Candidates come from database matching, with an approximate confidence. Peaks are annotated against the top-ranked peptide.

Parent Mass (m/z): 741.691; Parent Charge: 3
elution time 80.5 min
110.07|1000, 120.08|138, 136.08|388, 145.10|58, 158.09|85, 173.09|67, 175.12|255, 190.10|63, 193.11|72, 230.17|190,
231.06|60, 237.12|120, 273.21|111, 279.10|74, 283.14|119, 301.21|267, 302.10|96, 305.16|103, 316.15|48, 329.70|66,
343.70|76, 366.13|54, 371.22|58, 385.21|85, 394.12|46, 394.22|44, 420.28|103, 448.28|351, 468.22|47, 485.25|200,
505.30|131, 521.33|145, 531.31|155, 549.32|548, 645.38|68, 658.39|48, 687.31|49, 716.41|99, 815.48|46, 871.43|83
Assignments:
* 175.12 = y1+
* 485.25 = y3+
* 687.31 = y5+
* 871.43 = y7+
* 301.21 = b1+
* 448.28 = b2+
* 549.32 = b3+
* 343.70 = b4++
* 394.22 = b5++
* 158.09 = y1-NH3+
* 305.16 = y2-NH3+
* 468.22 = y3-NH3+
* 531.31 = b3-H2O+
* 385.21 = b5-H2O++
* 273.21 = a1+
* 420.28 = a2+
* 521.33 = a3+
* 145.10 = int. TA-CO
* 173.09 = int. TA
* 231.06 = int. DD
* 279.10 = int. YD
* 302.10 = int. DDA
* 316.15 = int. ISD
* 366.13 = int. SDY
* 394.12 = int. YDD
* 110.07 = imm(H)
* 120.08 = imm(F)
* 136.08 = imm(Y)
* 230.17 = whole tag
Sequence: [+229.1629]-AFTHTATYDDAISDYFR [secure, 99%]
Molecular formula: C98[13C]4H144N23[15N]O32
Calculated mass: 2222.0483 Da
Taxon: Drosophila melanogaster
Measured neutral mass: 2222.051 Da
Residues whose order the peaks leave open: A6-D10, A11-I12, S13-D14, Y15-F16

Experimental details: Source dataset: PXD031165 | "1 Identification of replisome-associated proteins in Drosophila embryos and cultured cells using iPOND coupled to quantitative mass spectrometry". The sample was sourced from Drosophila melanogaster. Experimental condition: material: whole embryos; time: 3-5 h after egg laying (post-MZT); extract: iPOND streptavidin pull-down of EdU-labelled nascent chromatin; multiplexed conditions: EdU pulse and thymidine chase replicates. The enzyme used for digestion was trypsin. Fragmentation was done with HCD.